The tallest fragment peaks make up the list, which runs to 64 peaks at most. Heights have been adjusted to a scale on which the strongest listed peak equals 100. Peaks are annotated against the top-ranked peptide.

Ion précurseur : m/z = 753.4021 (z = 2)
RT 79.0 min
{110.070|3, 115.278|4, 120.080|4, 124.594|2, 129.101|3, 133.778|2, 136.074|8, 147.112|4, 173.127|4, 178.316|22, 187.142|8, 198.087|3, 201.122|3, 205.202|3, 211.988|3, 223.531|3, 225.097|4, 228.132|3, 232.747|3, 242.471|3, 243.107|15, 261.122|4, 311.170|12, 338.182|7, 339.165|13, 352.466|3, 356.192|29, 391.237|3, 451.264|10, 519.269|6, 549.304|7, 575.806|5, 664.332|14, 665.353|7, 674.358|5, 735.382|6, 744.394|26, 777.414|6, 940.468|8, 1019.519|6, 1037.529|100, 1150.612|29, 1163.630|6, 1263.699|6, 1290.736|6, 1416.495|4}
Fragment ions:
147.112 y1
391.237 y3
549.304 y5
664.332 y6
777.414 y7
940.468 y8
1037.529 y9
519.269 y9++
1150.612 y10
575.806 y10++
1263.699 y11
243.107 b2
356.192 b3
129.101 y1-H2O
1019.519 y9-H2O
225.097 b2-H2O
338.182 b3-H2O
339.165 b3-NH3
451.264 b4-H2O
744.394 precursor-H2O++
228.132 internal-NI
261.122 internal-PY
120.080 imm. F
136.074 imm. Y
Best match: QNILPYLDGTPFK [0.65] or QNILPYIDGTPFK [0.35]
I/L variants: identical fragment masses.

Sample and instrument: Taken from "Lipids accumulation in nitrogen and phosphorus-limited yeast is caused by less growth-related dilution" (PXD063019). The study's record names Yarrowia lipolytica and Rhodotorula toruloides. Proteolytic enzyme: trypsin. Fragmentation | HCD.